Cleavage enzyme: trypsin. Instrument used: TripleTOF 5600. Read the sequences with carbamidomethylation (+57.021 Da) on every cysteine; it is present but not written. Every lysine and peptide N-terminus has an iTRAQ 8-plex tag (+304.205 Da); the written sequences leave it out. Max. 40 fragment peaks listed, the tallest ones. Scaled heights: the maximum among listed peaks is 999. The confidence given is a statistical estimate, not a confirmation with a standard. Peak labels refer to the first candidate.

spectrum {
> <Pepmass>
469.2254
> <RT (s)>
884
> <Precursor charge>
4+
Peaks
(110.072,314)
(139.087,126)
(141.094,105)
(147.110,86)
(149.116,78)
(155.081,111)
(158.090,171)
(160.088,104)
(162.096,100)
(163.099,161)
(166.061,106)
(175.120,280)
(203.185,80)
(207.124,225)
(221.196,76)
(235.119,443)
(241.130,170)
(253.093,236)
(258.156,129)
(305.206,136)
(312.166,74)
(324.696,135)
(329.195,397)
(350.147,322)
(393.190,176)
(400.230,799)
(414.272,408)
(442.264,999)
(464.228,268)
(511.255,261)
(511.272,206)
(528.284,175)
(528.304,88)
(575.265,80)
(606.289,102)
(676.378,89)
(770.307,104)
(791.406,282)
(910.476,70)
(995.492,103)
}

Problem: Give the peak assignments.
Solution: 175.120: y1 | 393.190: y3 | 464.228: y4 | 442.264: b1 | 676.378: b3 | 791.406: b4 | 995.492: b6 | 606.289: b8²⁺ | 158.090: y1-NH3 | 258.156: y2-CH4SO | 400.230: y4-CH4SO | 528.284: y5-CH4SO | 575.265: y5-NH3 | 414.272: a1 | 350.147: internal PHD | 110.072: Imm-H

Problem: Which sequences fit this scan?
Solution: HPHDFGTDAQAAM[Oxidation]R [almost certain]

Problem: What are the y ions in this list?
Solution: y1, y3 and y4.

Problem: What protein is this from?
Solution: Myoglobin (GLNG, M3WCL7), residues 120 to 133; number of other genes with the same peptide: 1.

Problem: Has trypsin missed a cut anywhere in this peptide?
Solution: It has none.